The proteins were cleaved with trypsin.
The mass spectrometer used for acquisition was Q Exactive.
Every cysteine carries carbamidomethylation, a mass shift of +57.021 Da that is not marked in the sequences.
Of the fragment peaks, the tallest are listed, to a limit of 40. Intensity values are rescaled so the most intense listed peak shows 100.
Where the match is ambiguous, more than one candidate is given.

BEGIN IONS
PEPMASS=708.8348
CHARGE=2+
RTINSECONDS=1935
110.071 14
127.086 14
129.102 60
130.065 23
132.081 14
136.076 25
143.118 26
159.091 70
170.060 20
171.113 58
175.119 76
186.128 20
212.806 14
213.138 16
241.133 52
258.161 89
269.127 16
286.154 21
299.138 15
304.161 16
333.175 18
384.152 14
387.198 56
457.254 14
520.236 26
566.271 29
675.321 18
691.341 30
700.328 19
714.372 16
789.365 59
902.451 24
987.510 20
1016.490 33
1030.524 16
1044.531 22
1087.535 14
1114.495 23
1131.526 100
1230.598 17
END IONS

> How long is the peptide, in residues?
A total of 11 residues.

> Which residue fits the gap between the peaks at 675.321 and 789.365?
That is a gap of 114.044, so it matches asparagine (N) (residue mass 114.043).

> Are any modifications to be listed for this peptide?
No modifications to list.

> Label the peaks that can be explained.
175.119 [y1]; 387.198 [y3]; 675.321 [y5]; 789.365 [y6]; 902.451 [y7]; 1016.490 [y8]; 1131.526 [y9]; 566.271 [y9^2]; 1230.598 [y10]; 286.154 [b2]; 1114.495 [y9-NH3]; 258.161 [a2]; 700.328 [parent-NH3^2]; 159.091 [Imm-W]

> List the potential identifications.
* WVDNINCKPDR (confidence 0.90)

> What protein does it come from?
Metalloendopeptidase (DPMN_149958, A0A9D4FCS7), residues 1146 to 1156; number of other genes with the same peptide: 1.

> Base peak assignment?
The peak at m/z 1131.526 is y9: the last 9 residues (DNINCKPDR), charge 1+.

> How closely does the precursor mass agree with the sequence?
The theoretical m/z is 708.8381, which gives an error of -4.6 ppm.